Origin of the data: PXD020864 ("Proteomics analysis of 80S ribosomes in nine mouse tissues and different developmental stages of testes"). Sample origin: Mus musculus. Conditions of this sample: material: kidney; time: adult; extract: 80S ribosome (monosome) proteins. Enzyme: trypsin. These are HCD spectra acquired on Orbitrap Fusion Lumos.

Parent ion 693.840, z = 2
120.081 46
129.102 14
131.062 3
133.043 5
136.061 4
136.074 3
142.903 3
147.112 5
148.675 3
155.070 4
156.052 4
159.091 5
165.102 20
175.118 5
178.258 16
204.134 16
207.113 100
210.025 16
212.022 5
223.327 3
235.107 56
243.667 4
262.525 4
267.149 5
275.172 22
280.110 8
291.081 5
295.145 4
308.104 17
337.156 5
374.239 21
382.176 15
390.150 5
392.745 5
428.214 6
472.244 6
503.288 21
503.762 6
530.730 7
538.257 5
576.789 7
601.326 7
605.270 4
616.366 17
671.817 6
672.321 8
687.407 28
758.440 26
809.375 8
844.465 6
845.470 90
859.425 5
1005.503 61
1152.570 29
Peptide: SFFC(+57.02)SAALEVAGK - 99%
Matched intensity: 73%
Bonds covered: 10 of 12
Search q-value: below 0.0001
Protein match: Intercellular adhesion molecule 1 (Icam1, P13597)
Fragment ions: 207.113 = a2, 845.470 = y9, 1005.503 = y10, 235.107 = b2, 120.081 = Imm-F, 1152.570 = y11, 687.407 = y7, 758.440 = y8, 275.172 = y3, 374.239 = y4, 308.104 = int. FC(+57.02), 616.366 = y6, 204.134 = y2, 382.176 = b3, 129.102 = y1-H2O, 280.110 = int. FC(+57.02)-CO, 576.789 = y11^2, 133.043 = Imm-C(cam), 267.149 = int. FF-CO, 147.112 = y1, 295.145 = int. FF